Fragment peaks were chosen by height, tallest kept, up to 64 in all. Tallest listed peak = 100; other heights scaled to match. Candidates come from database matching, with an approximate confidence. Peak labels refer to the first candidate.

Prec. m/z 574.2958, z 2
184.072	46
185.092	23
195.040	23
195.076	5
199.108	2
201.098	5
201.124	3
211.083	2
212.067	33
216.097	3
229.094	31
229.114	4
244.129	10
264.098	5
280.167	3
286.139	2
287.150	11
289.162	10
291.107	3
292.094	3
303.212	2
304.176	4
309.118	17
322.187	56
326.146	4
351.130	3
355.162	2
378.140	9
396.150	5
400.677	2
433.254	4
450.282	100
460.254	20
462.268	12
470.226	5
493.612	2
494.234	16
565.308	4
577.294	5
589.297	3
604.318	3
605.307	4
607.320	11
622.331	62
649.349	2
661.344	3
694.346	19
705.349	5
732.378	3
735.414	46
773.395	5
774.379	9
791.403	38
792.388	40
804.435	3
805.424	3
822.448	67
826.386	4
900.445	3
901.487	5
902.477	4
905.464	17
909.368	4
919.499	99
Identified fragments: y2 at 303.212; y3 at 450.282; y4 at 565.308; y5 at 622.331; y6 at 735.414; y7 at 822.448; y8 at 919.499; y8(2+) at 460.254; b2 at 229.094; b3 at 326.146; y3-17 at 433.254; y5-18 at 604.318; y5-17 at 605.307; y7-18 at 804.435; y7-17 at 805.424; y8-18 at 901.487; y8-17 at 902.477; b2-18 at 211.083; b2-17 at 212.067; b3-17 at 309.118; b4-17 at 396.150; a2 at 201.098; PS internal at 185.092; SI internal at 201.124; IGD internal at 286.139; FR internal at 304.176; PSIGD internal at 470.226
Proposed sequence: NNPSIGDFRK
ID confidence: high, 99%
Mods: none; Calculated mass: 1146.5782 Da; Precursor error: -1.0 ppm; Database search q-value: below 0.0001; From protein: Cytochrome c oxidase subunit 10 (LMXM_23_0370, E9AW41); Protein's organism: Leishmania mexicana; Order not shown by the fragments: R9-K10

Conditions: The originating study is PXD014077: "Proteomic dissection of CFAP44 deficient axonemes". The sample was taken from Leishmania mexicana MHOM/GT/2001/U1103. Sample conditions: strain: MHOM/GT/2001/U1103 Cas9 T7; material: flagellar skeletons (axonemes) of promastigotes; genotype: parental (Cas9 T7); extract: detergent- and salt-insoluble flagellar skeleton fraction. Cleavage enzyme: trypsin. Spectra were acquired by HCD fragmentation; the instrument was Q Exactive.